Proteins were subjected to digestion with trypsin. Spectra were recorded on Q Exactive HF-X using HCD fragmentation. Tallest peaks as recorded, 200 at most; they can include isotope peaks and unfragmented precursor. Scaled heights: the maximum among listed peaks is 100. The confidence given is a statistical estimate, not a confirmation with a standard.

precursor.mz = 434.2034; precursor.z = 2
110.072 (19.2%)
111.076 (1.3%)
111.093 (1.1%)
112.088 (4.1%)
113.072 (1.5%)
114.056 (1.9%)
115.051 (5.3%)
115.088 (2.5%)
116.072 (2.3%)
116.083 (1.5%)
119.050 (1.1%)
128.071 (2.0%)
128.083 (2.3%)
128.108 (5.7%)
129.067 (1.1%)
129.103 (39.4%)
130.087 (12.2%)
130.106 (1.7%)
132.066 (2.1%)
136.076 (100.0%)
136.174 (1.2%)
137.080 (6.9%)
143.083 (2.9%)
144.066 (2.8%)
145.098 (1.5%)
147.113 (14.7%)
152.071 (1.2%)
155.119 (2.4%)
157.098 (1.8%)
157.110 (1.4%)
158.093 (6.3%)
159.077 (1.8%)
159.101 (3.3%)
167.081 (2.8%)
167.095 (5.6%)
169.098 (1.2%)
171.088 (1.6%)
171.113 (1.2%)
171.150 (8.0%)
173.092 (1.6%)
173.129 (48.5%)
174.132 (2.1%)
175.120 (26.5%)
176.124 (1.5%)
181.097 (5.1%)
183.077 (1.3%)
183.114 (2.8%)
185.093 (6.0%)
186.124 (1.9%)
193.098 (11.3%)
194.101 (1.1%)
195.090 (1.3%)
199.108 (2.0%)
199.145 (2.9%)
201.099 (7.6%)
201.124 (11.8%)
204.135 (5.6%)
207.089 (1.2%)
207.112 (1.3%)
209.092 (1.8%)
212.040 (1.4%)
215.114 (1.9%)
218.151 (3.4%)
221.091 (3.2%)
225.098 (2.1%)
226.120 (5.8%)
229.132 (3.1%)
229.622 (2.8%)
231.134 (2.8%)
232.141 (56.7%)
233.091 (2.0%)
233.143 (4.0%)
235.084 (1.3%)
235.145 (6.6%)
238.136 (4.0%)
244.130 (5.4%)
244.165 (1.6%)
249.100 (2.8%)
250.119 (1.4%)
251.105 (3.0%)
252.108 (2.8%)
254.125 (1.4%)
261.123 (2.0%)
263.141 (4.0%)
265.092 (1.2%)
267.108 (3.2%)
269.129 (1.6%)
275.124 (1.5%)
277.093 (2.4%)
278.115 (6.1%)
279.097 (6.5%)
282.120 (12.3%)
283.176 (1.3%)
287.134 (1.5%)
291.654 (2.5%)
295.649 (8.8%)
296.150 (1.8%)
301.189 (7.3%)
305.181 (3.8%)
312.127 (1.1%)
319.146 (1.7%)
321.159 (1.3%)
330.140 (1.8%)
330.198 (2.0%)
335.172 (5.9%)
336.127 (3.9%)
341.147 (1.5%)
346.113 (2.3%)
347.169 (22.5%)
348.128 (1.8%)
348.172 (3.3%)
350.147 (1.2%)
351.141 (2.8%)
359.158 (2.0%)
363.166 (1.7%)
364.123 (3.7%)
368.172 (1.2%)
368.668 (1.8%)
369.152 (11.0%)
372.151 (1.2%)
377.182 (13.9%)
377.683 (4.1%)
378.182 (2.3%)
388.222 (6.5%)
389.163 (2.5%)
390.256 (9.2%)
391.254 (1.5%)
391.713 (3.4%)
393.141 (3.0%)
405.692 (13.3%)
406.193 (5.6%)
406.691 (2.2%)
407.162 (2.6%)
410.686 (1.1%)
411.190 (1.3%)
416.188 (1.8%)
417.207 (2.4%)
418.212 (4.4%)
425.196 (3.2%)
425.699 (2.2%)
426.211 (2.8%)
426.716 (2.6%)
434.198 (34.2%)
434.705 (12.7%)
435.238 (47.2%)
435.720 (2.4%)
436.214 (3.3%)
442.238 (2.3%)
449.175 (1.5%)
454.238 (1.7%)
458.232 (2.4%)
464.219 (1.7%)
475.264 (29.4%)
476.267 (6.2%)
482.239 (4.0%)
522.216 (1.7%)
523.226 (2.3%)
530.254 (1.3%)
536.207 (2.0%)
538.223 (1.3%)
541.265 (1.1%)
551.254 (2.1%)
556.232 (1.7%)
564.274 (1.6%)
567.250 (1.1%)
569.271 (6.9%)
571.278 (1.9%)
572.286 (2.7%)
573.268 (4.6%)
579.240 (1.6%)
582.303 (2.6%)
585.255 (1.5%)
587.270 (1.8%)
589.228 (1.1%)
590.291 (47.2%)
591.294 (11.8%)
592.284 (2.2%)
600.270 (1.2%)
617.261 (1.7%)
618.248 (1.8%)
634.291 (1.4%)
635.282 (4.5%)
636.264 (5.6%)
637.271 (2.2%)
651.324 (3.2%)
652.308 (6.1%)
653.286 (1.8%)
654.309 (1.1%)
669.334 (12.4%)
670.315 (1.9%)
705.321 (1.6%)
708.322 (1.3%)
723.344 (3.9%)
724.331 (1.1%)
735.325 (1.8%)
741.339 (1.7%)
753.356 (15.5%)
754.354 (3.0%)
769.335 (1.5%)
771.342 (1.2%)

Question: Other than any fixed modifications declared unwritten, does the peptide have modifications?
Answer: The answer is no.

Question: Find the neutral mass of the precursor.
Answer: 866.392 Da = 2 × (m/z − 1.00728).

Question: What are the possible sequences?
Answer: GGYDKDGR (99%)

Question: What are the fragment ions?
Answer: 136.076 = Imm-Y | 232.141 = y2 | 590.291 = y5 | 475.264 = y4 | 175.120 = y1 | 347.169 = y3 | 753.356 = y6 | 377.182 = y6++ | 405.692 = y7++ | 591.294 = y5 isotope | 193.098 = GY-CO internal | 295.649 = y5++ | 137.080 = Imm-Y isotope | 279.097 = YD internal | 158.093 = y1-NH3 | 476.267 = y4 isotope | 278.115 = b3 | 636.264 = b6 | 406.193 = y7++ isotope | 244.130 = DK internal | 115.051 = b2 | 573.268 = y5-NH3 | 112.088 = Imm-R-NH3 | 377.683 = y6++ isotope | 233.143 = y2 isotope | 238.136 = y4++ | 348.172 = y3 isotope | 425.196 = prec-H2O++ | 221.091 = GY internal | 229.132 = y4-H2O++ | 393.141 = b4 | 251.105 = YD-CO internal | 754.354 = y6 isotope | 229.622 = y4-NH3++ | 572.286 = y5-H2O | 378.182 = y6++ 2nd isotope | 637.271 = b6 isotope | 406.691 = y7++ 2nd isotope | 425.699 = prec-H2O++ isotope | 359.158 = DKD internal | 261.123 = b5++ | 215.114 = y2-NH3 | 330.140 = y3-NH3 | 296.150 = y5++ isotope | 368.668 = y6-NH3++ | 464.219 = GYDK internal | 287.134 = y5-NH3++ | 176.124 = y1 isotope | 157.110 = y1-H2O | 250.119 = a3 | 194.101 = GY-CO internal isotope